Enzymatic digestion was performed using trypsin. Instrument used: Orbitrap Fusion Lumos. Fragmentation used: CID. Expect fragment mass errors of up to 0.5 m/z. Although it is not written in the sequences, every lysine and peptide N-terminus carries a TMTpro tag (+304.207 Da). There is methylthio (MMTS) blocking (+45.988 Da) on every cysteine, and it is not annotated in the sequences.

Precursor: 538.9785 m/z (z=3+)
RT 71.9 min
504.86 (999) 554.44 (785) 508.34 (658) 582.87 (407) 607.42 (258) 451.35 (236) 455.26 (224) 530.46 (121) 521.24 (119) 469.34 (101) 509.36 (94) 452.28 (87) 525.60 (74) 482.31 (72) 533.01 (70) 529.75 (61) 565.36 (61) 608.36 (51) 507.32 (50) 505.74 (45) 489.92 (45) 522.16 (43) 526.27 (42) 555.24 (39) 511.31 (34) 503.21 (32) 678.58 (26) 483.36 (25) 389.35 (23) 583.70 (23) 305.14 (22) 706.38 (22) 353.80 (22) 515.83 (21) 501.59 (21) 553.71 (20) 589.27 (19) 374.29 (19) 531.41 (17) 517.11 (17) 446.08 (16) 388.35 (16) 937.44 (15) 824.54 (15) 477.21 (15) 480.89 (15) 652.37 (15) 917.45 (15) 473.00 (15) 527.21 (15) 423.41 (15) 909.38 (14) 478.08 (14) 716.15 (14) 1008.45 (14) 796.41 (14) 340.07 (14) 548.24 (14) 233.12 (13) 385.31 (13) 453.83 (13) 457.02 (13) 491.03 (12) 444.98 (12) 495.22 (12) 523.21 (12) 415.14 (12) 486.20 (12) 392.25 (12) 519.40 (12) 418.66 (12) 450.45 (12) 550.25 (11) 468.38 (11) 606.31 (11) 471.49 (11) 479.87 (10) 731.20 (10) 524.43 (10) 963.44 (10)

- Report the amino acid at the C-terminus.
  K (lysine).

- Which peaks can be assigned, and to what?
  451.35 [y1 +K], 508.34 [y2 +G], 607.42 [y3 +V], 706.38 [y4 +V], 353.80 [y4²⁺], 455.26 [b6²⁺], 504.86 [b7²⁺ +V], 554.44 [b8²⁺ +V], 582.87 [b9²⁺ +G], 452.28 [y1 M+1], 509.36 [y2 M+1], 608.36 [y3 M+1]

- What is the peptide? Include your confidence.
  - SPSACLVVGK [99%]

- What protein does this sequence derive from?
  DNA-directed RNA polymerase I subunit RPA1 (POLR1A, O95602), residues 1695 to 1704.

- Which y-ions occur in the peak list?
  y1, y2, y3 and y4.

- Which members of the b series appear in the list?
  b6, b7, b8 and b9.

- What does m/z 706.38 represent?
  You are looking at y4 at m/z 706.38, which corresponds to the last 4 residues (VVGK), charge 1+.